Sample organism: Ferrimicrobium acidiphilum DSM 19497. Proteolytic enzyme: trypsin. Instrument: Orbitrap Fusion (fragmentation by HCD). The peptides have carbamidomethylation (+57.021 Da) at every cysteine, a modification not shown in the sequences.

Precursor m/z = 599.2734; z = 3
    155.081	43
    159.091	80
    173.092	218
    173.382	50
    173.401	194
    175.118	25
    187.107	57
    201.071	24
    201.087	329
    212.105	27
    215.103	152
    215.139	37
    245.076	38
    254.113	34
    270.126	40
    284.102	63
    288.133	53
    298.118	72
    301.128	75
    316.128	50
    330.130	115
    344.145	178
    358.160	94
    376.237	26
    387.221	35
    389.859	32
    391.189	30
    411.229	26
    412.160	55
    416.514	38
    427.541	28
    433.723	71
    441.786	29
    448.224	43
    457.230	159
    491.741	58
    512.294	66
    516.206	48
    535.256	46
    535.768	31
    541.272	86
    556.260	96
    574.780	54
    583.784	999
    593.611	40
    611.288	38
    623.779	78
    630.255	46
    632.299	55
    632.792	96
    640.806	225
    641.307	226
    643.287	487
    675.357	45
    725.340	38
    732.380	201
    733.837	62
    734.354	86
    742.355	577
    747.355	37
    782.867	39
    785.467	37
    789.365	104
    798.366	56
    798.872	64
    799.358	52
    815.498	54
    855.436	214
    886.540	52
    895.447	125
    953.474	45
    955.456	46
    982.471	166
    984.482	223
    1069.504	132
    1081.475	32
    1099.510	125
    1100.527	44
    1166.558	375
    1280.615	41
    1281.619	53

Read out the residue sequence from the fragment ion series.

A precursor at m/z 599.2734 with charge 3+ means a neutral mass of 1794.798 Da.

The y series is read from the C-terminus and starts from water plus a proton (19.018):
y1 175.118: +156.100 = R
y(n) 512.294: +337.176 = an open gap
y(n) 675.357: +163.063 = Y
y(n) 732.380: +57.023 = G
y(n) 895.447: +163.067 = Y
y(n) 982.471: +87.024 = S
y(n) 1069.504: +87.033 = S
y(n) 1166.558: +97.054 = P
y(n) 1280.615: +114.057 = N
Last y -> MH+ (whole peptide): 515.19 = an open gap

b ladder, starting at 1.007 for a proton, read from the N-terminus:
b2 201.087: +200.080 = a gap (could be A + E, in either order)
b3 330.130: +129.043 = E
b4 516.206: +186.076 = W
b5 630.255: +114.049 = N

Partial sequence: {200.080}EWNPSSYGY{337.176}R.

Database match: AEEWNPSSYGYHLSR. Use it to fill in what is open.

200.080: AE, 200.080 by calculation
337.176: HLS, 337.175 by calculation
Calculated mass 1794.796 Da; observed 1794.798 Da.

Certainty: very high, 99%
Labelled peaks:
159.09  immonium W
173.09  a2
175.12  y1
201.09  b2
212.11  NP internal
288.13  EW-CO internal
298.12  EW-H2O internal
301.13  WN internal
316.13  EW internal
330.13  b3
448.22  y7²⁺
491.74  y8²⁺
512.29  y4
516.21  b4
535.26  y9²⁺
574.78  y10-H2O²⁺
583.78  y10²⁺
630.26  b5
632.30  y11-NH3²⁺
640.81  y11²⁺
641.31  y11²⁺ isotope
675.36  y5
725.34  y12-NH3²⁺
732.38  y6
733.84  y12²⁺
789.37  y13-H2O²⁺
798.37  y13²⁺
798.87  y13²⁺ isotope
895.45  y7
982.47  y8
1069.50  y9
1166.56  y10
1280.62  y11
1281.62  y11 isotope
Another precursor seems to contribute: VDELVSSMYR [z=2] - b2 215.10, b3 344.15, b4 457.23, y5 643.29, y6 742.36, y7 855.44, y8 984.48, y9 1099.51